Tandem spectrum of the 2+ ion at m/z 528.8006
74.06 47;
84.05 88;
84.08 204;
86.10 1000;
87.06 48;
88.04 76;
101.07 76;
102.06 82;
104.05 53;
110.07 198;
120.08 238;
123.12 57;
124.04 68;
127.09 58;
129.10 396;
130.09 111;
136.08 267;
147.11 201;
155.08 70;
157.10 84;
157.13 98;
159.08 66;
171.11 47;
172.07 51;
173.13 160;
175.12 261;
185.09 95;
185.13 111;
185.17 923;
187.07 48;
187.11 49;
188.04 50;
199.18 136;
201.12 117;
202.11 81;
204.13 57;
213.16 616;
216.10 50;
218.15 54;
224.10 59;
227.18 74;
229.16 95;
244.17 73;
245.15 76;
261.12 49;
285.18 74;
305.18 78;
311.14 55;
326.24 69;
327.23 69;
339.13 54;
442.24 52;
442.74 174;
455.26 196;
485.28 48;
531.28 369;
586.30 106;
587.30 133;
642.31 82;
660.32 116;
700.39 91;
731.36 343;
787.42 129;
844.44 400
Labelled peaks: y1 +K at 147.11 | y2 +A at 218.15 | y3 +S at 305.18 | y5 +PE at 531.28 | y6 +E at 660.32 | y7 +A at 731.36 | y8 +L at 844.44 | b2 +VL at 213.16 | b3 +L at 326.24 | y1-H2O at 129.10 | y1-NH3 at 130.09 | y2-NH3 at 201.12 | y6-H2O at 642.31 | a2 at 185.17 | internal LA-CO at 157.13 | internal SA at 159.08 | internal LA at 185.13 | internal LL-CO at 199.18 | internal LL at 227.18 | Imm-E-H2O at 84.05 | Imm-K-NH3 at 84.08 | Imm-L/I at 86.10 | Imm-E at 102.06
Peptide call: VLLAEPESAK
Reliability: high
Modifications: none
Backbone bonds with an ion: 7 of 9
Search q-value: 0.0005
Taxon: Ectocarpus siliculosus
Residues the ladder does not order: V1-L2, P6-E7

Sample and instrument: The biological material was derived from Ectocarpus siliculosus. Experimental condition: strain: Ec32; material: histones from isolated nuclei; extract: acid-extracted histones, SDS-PAGE gel band, protease digest. Proteins were digested with trypsin. Fragmentation by HCD; spectra measured on Q Exactive HF-X.